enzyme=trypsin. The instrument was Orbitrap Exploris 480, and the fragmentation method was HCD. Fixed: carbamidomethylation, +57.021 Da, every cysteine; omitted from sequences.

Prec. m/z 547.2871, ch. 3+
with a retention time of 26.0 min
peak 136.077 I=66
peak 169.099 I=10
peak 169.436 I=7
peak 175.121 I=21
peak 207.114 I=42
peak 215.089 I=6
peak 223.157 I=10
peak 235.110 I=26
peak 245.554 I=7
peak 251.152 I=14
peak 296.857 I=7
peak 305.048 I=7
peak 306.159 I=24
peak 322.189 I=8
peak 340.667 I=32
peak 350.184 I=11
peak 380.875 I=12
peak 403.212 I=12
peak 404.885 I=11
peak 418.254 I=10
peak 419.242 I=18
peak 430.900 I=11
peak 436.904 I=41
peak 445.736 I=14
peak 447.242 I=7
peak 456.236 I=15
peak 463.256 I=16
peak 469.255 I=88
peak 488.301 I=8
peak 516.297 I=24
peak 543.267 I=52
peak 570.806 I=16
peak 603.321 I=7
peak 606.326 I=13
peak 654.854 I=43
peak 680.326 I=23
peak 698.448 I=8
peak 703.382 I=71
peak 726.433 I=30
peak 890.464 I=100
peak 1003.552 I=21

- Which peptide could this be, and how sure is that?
  YAPPAHLPLHSGSHR
Probability: 0.99
Runners-up: none in contention

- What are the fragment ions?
  m/z 136.077: imm. Y
m/z 169.099: internal AP
m/z 175.121: y1
m/z 207.114: a2
m/z 223.157: internal HL-CO
m/z 235.110: b2
m/z 251.152: internal HL
m/z 306.159: internal PAH
m/z 322.189: internal AHL
m/z 340.667: y6++
m/z 403.212: internal PPAH
m/z 419.242: internal PAHL
m/z 436.904: y12+++
m/z 445.736: y8++
m/z 456.236: y4
m/z 469.255: y13+++
m/z 516.297: internal PPAHL
m/z 543.267: y5
m/z 570.806: y10++
m/z 606.326: y11++
m/z 654.854: y12++
m/z 680.326: y6
m/z 703.382: y13++
m/z 890.464: y8
m/z 1003.552: y9